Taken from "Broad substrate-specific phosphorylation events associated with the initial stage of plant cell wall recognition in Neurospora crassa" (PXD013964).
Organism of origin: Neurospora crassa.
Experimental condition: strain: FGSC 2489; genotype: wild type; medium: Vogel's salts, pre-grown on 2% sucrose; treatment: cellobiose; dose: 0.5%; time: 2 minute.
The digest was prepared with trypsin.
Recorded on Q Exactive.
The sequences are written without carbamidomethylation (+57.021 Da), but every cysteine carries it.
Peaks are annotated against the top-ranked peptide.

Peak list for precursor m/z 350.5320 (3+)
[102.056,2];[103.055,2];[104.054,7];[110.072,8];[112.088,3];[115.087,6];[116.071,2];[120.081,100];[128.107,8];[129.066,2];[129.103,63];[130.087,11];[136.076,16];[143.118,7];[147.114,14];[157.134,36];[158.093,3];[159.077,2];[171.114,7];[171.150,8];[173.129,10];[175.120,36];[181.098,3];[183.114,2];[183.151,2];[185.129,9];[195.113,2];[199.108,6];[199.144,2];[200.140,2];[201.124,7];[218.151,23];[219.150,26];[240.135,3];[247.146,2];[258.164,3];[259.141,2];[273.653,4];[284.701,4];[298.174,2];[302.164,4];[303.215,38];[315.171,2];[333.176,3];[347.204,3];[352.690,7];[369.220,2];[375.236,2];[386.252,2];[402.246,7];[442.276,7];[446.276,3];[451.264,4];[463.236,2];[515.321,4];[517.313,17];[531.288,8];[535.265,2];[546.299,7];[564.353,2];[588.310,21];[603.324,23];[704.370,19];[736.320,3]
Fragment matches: 175.120 is y1 | 303.215 is y2 | 546.299 is y5 | 273.653 is y5^2 | 603.324 is y6 | 302.164 is y6^2 | 704.370 is y7 | 352.690 is y7^2 | 247.146 is b2 | 158.093 is y1-17 | 219.150 is a2 | 129.066 is GA internal | 159.077 is TG internal | 171.150 is VV-28 internal | 173.129 is VT-28 internal | 183.114 is VT-18 internal | 199.144 is VV internal | 201.124 is VT internal | 112.088 is imm R-17 | 120.081 is imm F
Putative IDs:
* FVVTGGADKR, fairly confident
PTMs: none; Chemical formula: C46H76N14O14; Calculated monoisotopic mass: 1048.5665 Da; Explained intensity: 47%; Cleavages seen: 6 of 9; Organism: Neurospora crassa; Measured neutral mass: 1048.574 Da; Order taken from the database: F1-V2, G6-D8